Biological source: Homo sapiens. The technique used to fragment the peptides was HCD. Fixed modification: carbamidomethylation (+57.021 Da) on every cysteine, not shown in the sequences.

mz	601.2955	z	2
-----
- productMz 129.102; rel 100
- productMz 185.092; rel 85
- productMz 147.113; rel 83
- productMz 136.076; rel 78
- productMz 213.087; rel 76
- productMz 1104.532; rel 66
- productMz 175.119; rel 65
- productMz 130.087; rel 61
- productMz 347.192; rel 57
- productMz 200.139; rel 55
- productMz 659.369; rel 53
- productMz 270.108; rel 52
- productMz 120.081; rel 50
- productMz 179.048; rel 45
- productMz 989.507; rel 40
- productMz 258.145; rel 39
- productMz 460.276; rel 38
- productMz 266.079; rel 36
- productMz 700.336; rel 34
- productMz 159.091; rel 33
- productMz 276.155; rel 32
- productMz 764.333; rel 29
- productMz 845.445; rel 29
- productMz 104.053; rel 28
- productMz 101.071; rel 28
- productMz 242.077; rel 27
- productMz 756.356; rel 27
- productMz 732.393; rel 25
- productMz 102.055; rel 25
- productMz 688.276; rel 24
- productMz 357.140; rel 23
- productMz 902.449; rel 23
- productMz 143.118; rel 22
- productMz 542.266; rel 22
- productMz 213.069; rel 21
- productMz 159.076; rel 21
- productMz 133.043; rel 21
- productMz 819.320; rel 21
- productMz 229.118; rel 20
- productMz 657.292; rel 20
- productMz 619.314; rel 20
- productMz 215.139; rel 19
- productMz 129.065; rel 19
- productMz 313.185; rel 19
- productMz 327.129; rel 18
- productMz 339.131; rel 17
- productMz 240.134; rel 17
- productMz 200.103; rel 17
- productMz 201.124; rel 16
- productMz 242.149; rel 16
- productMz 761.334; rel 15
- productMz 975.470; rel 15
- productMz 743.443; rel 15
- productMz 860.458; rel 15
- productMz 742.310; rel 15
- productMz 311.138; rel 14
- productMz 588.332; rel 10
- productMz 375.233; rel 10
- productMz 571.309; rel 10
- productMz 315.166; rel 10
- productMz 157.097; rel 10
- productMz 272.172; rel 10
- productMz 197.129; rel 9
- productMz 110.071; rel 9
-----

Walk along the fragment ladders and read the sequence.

The precursor has m/z 601.2955 and charge 2+, which gives a neutral mass of 1200.576 Da.

In the y series, reading runs from the C-terminus and begins at water plus a proton (19.018):
y1 147.113: +128.095 = K
y2 276.155: +129.042 = E
y3 347.192: +71.037 = A
y4 460.276: +113.084 = L/I
y5 588.332: +128.056 = Q
y6 659.369: +71.037 = A
y7 845.445: +186.076 = W
y9 989.507: +144.062 = perhaps G + S (order unknown)
y10 1104.532: +115.025 = D
Remaining mass between the last y ion and MH+: 97.05 = P

The b ladder begins at 1.007 (a proton) and is read from the N-terminus:
b2 213.087: +212.080 = perhaps D + P (order unknown)
b3 270.108: +57.021 = G
b4 357.140: +87.032 = S
b(n) 742.310: +385.170 = a stretch of undetermined residues

The matching sequence is PDGSWAQIAEK, which has a calculated mass of 1200.578 Da. Note that the steps do not separate L from I.

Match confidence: 0.99
Peak annotations: 129.102 (y1-18); 185.092 (a2); 147.113 (y1); 213.087 (b2); 1104.532 (y10); 130.087 (y1-17); 347.192 (y3); 659.369 (y6); 270.108 (b3); 989.507 (y9); 258.145 (y2-18); 460.276 (y4); 159.091 (imm W); 276.155 (y2); 845.445 (y7); 101.071 (imm Q); 102.055 (imm E); 357.140 (b4); 313.185 (internal AQI); 339.131 (b4-18); 200.103 (internal AQ); 242.149 (internal QI); 742.310 (b7); 588.332 (y5); 571.309 (y5-17)